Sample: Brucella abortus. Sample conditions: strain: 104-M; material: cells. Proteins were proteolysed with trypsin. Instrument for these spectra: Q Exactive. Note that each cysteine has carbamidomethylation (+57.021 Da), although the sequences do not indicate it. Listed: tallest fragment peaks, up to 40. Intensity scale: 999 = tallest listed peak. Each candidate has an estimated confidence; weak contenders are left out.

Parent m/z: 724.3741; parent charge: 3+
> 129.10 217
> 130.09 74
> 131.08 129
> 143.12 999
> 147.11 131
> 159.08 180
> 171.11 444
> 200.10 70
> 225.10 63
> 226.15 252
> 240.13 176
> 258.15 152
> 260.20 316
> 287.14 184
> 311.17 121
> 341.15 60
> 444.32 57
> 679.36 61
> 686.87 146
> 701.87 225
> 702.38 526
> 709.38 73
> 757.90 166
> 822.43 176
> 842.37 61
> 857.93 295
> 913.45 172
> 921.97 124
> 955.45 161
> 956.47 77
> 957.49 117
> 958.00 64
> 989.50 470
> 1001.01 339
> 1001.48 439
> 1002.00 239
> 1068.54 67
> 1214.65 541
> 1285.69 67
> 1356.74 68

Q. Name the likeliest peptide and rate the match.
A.
1. AVSAQAESAAAPKPMSDDAILK	near certain, 99%

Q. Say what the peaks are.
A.
129.10 y1-H2O
130.09 y1-NH3
131.08 internal SA-CO
143.12 a2
147.11 y1
159.08 internal SA
171.11 b2
200.10 internal AQ
226.15 internal PK
240.13 b3-H2O
258.15 b3
260.20 y2
287.14 internal SAQ
311.17 b4-H2O
444.32 y4
757.90 y15 2+
822.43 y16 2+
857.93 y17 2+
913.45 y18-NH3 2+
921.97 y18 2+
956.47 b20 2+
957.49 y19 2+
989.50 y9
1001.01 y20 2+
1214.65 y11
1285.69 y12
1356.74 y13

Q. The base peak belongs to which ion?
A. m/z 143.12 is due to a2, that is, the first 2 residues (AV), charge 1+, minus CO.

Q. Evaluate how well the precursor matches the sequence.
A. Calculation gives m/z 724.3719, hence an error of +3.0 ppm.